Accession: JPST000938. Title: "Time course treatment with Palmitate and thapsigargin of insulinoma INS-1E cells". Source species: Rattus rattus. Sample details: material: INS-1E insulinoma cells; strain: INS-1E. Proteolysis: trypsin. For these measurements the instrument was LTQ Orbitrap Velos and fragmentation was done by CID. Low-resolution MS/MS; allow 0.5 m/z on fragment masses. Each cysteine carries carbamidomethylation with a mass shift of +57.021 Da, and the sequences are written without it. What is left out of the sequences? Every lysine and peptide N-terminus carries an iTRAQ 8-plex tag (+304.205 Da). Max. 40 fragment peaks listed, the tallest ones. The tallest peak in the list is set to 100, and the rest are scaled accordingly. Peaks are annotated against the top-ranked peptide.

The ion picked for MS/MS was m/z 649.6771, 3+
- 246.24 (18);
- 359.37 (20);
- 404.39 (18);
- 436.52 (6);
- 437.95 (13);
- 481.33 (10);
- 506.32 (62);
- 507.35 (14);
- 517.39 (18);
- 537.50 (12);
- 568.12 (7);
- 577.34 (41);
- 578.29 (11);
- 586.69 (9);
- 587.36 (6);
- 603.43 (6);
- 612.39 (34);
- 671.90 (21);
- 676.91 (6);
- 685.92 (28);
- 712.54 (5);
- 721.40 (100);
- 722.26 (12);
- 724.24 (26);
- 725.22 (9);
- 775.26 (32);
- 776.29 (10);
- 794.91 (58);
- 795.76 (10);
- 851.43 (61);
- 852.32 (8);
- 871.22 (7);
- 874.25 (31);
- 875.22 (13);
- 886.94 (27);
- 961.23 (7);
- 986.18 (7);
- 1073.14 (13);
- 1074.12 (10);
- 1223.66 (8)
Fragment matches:
mz,ion
246.24,y(2)
359.37,y(3)
506.32,y(4)
577.34,y(5)
724.24,y(6)
871.22,y(7)
436.52,y(7)²⁺
537.50,y(9)²⁺
586.69,y(10)²⁺
404.39,b(1)
517.39,b(2)
775.26,b(4)
874.25,b(5)
437.95,b(5)²⁺
481.33,b(6)²⁺
1223.66,b(8)
612.39,b(8)²⁺
685.92,b(9)²⁺
721.40,b(10)²⁺
794.91,b(11)²⁺
851.43,b(12)²⁺
886.94,b(13)²⁺
603.43,b(8)-H2O²⁺
676.91,b(9)-H2O²⁺
712.54,b(10)-H2O²⁺
507.35,y(4) 13C
578.29,y(5) 13C
725.22,y(6) 13C
776.29,b(4) 13C
875.22,b(5) 13C
Top hit: VIEEVSDM[Oxidation]FAFIAR
Confidence: 99%
Modifications: oxidation on M8
Calculated mass: 1946.0126 Da
Precursor error: -1.6 ppm
Bond coverage: 12 of 13
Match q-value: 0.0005
From protein: Prolyl endopeptidase (Prep, O70196)
Observed mass: 1946.009 Da
Residues the ladder does not order: none